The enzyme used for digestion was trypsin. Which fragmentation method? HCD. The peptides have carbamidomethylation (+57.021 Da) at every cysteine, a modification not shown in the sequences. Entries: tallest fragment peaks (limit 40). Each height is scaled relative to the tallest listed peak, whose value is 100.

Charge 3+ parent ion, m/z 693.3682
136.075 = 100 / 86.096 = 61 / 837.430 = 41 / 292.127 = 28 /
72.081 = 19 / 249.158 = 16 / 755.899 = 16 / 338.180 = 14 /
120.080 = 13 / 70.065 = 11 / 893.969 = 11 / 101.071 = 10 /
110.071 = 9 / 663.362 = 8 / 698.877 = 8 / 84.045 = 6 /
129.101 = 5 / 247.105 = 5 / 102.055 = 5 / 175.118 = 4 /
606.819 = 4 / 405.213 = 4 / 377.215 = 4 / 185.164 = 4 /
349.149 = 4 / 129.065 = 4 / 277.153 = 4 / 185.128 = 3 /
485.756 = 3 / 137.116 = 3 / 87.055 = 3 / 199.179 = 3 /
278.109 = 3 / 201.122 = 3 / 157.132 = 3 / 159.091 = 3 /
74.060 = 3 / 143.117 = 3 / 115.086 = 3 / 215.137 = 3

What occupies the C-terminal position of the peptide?
R, arginine.

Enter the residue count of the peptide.
17 residues.

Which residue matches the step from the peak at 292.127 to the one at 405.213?
The spacing comes out at 113.086. That corresponds to leucine or isoleucine (L/I), residue mass 113.084.

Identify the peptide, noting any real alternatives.
GAYIYNALIEFIRSEYR
ID confidence: 90%

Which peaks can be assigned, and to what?
Imm-E-H2O at 84.045; Imm-L/I at 86.096; Imm-N at 87.055; a2 at 101.071; Imm-E at 102.055; Imm-F at 120.080; b2 at 129.065; Imm-Y at 136.075; internal-AL-CO at 157.132; y1 at 175.118; internal-AL at 185.128; internal-YI-CO at 249.158; internal-YI at 277.153; internal-YN at 278.109; b3 at 292.127; y2 at 338.180; internal-YNA at 349.149; a4 at 377.215; b4 at 405.213; y7++ at 485.756; y9++ at 606.819; y10++ at 663.362; y11++ at 698.877; y12++ at 755.899; y13++ at 837.430; y14++ at 893.969

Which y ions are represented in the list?
y1, y2, y7, y9, y10, y11, y12, y13 and y14.